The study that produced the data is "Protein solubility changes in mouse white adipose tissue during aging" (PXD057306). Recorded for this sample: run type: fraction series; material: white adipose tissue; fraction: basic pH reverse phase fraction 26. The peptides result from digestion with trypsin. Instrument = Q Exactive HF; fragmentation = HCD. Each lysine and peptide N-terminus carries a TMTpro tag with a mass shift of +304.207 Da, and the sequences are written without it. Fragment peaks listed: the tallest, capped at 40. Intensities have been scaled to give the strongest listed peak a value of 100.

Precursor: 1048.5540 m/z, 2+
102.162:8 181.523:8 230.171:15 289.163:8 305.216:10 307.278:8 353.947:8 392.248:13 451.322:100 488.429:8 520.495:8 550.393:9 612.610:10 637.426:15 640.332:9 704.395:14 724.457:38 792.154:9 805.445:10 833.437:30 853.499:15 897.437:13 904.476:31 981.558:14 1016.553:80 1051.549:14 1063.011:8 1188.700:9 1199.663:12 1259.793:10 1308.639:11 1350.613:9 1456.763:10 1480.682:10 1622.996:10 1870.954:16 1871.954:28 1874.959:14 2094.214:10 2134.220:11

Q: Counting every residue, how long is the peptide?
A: 13 amino acid residues.

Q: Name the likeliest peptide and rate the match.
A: SM[Oxidation]TQEAFQESSVK
Reliability: very high, 99%

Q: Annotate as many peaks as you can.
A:
m/z 305.216: tag ion
m/z 392.248: b1
m/z 451.322: y1
m/z 550.393: y2
m/z 637.426: y3
m/z 640.332: b3
m/z 704.395: b4-CH4SO
m/z 724.457: y4
m/z 833.437: b5-CH4SO
m/z 853.499: y5
m/z 897.437: b5
m/z 904.476: b6-CH4SO
m/z 981.558: y6
m/z 1016.553: precursor-CH4SO(2+)
m/z 1051.549: b7-CH4SO
m/z 1199.663: y8
m/z 1308.639: b9-CH4SO
m/z 1456.763: y10

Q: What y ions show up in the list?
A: y1, y2, y3, y4, y5, y6, y8 and y10.

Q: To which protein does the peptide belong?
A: SUN domain-containing protein 2 (Sun2, Q8BJS4), residues 411 to 423.